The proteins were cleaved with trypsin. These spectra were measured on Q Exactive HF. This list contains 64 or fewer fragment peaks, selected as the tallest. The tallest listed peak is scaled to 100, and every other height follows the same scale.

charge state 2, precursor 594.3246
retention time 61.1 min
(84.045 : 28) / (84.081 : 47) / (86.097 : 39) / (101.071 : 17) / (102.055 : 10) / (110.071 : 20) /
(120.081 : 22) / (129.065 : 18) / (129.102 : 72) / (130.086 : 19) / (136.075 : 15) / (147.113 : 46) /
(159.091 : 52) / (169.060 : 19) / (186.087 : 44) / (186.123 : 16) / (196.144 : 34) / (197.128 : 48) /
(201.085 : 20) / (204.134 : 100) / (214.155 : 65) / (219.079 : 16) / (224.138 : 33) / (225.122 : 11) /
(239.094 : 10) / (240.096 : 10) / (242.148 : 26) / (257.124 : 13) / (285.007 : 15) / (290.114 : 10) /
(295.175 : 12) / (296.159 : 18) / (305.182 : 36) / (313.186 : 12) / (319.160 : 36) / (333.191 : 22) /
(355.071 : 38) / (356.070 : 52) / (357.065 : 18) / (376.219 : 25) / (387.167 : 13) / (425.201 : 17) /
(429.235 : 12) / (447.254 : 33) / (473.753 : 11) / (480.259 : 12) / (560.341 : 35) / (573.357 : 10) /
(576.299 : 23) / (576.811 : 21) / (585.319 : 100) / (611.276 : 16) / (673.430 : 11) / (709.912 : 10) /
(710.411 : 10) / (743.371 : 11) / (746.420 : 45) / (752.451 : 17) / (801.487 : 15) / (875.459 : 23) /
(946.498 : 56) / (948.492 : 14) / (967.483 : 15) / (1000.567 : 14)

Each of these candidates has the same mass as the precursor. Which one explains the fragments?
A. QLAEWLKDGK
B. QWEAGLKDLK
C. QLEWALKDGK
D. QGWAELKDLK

Choose A, QLAEWLKDGK.

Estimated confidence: very high, 99%
Peaks accounted for:
* 585.32 = parent-H2O²⁺
* 204.13 = y2
* 129.10 = y1-H2O
* 214.16 = a2
* 946.50 = y8
* 159.09 = immonium W
* 84.08 = immonium K-NH3
* 147.11 = y1
* 746.42 = y6
* 86.10 = immonium L/I
* 319.16 = y3
* 560.34 = y5
* 447.25 = y4
* 224.14 = b2-H2O
* 84.05 = immonium E-H2O
* 242.15 = b2
* 875.46 = y7
* 201.09 = int AE
* 130.09 = y1-NH3
* 296.16 = b3-NH3
* 101.07 = a1
* 425.20 = b4-NH3
* 611.28 = b5-NH3
* 186.12 = y2-H2O
* 967.48 = b8-NH3
* 387.17 = int AEW
* 313.19 = b3
* 295.18 = b3-H2O
* 473.75 = y8²⁺
* 225.12 = b2-NH3
* 102.06 = immonium E